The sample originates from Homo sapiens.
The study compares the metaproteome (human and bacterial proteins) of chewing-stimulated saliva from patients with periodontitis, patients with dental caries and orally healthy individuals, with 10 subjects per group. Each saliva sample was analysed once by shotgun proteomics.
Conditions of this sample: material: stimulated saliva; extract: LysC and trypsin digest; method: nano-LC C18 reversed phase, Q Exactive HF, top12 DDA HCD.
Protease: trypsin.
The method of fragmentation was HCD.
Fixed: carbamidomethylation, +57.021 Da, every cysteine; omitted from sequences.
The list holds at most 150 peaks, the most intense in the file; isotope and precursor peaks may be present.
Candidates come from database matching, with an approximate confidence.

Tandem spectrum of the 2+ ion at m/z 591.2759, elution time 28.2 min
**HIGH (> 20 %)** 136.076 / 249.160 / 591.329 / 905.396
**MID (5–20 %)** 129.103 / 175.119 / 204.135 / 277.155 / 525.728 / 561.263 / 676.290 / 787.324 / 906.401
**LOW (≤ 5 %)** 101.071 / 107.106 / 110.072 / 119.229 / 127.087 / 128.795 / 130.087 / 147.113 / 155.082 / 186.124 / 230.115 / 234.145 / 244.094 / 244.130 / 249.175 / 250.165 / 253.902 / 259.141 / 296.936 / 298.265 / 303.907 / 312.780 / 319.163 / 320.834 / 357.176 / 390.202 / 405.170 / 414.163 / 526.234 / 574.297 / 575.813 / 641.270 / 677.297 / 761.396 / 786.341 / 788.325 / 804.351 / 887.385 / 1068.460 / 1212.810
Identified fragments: 101.071 immonium Q | 129.103 y1-H2O | 130.087 y1-NH3 | 136.076 immonium Y | 147.113 y1 | 186.124 y2-H2O | 204.135 y2 | 230.115 internal TQ | 244.094 internal QD | 249.160 a2 | 250.165 a2 M+1 | 259.141 b2-H2O | 277.155 b2 | 319.163 y3 | 390.202 y4 | 525.728 y10-H2O 2+ | 526.234 y10-H2O 2+ M+1 | 561.263 y6 | 676.290 y7 | 677.297 y7 M+1 | 786.341 y8-H2O | 787.324 y8-NH3 | 788.325 y8-NH3 M+1 | 804.351 y8 | 887.385 y9-H2O | 905.396 y9 | 906.401 y9 M+1 | 1068.460 y10
Plausible peptides:
* LYTQDGNADGK	almost certain
Modifications: none | Matched intensity: 58% | Cleavages seen: 9 of 10 | Organism: Homo sapiens | Observed mass: 1180.537 Da | Residues the ladder does not order: G6-N7